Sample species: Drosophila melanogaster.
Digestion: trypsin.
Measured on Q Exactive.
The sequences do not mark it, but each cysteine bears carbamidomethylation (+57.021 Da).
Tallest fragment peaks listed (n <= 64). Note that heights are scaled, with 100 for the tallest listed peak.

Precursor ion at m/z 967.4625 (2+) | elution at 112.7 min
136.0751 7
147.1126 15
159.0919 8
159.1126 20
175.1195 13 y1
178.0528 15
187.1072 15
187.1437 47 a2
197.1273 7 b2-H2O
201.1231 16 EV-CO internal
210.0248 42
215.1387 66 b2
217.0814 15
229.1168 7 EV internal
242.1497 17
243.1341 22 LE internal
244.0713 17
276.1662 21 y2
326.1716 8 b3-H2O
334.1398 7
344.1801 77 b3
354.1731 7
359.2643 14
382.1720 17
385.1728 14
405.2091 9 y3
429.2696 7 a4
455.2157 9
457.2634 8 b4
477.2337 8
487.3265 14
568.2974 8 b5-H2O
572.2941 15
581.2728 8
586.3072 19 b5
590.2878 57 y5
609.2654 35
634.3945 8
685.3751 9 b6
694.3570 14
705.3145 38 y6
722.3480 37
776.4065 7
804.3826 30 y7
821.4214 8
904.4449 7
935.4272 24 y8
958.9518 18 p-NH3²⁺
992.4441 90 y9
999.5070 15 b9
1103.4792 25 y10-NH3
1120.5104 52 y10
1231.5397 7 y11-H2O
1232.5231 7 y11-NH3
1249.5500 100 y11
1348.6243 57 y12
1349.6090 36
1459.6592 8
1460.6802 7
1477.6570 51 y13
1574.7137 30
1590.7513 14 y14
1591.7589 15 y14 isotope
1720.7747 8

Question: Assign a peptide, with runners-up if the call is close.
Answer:
- TLEIEVEQGMVDGQETR [99%]

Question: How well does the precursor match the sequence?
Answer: Error +0.3 ppm vs. calculated m/z 967.4622.

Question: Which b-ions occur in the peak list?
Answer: b2, b3, b4, b5, b6 and b9.

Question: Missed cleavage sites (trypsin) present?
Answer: No.

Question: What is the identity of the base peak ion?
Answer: The peak at m/z 1249.5500 is the ion y11, which here means the last 11 residues (EQGMVDGQETR), charge 1+.